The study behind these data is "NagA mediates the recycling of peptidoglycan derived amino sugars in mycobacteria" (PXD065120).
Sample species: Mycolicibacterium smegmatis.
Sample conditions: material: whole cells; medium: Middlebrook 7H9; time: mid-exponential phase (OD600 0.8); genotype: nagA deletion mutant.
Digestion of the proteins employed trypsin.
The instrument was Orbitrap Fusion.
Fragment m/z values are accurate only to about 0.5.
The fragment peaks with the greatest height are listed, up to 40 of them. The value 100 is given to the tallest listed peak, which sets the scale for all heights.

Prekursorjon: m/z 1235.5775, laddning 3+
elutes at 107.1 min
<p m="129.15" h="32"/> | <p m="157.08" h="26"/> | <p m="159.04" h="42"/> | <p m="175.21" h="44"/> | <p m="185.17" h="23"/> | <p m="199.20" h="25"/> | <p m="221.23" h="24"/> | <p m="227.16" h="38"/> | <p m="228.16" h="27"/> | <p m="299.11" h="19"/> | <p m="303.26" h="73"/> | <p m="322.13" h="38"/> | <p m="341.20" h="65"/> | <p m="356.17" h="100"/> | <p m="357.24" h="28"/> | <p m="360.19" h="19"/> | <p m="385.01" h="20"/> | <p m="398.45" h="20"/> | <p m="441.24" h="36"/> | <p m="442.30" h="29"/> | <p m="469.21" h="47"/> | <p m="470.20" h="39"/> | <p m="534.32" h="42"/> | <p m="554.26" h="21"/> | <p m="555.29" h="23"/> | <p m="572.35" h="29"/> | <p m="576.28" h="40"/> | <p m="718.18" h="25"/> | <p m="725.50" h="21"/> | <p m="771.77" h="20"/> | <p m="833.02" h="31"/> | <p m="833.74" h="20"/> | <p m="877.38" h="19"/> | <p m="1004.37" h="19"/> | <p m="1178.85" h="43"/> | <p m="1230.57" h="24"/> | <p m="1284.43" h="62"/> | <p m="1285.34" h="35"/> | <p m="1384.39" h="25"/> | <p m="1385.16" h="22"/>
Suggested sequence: TFGFGFGREDIWEPEEILFGEEDEWLGTDKR
Confidence: 60%
Precursor neutral mass: 3703.711 Da
Peak labels:
* 157.08 = y1-H2O
* 159.04 = Imm-W
* 175.21 = y1
* 221.23 = a2
* 227.16 = b4++
* 303.26 = y2
* 576.28 = y5
* 718.18 = y12++
* 771.77 = b13++
* 1004.37 = y8
* 1230.57 = y10-H2O or y20-H2O++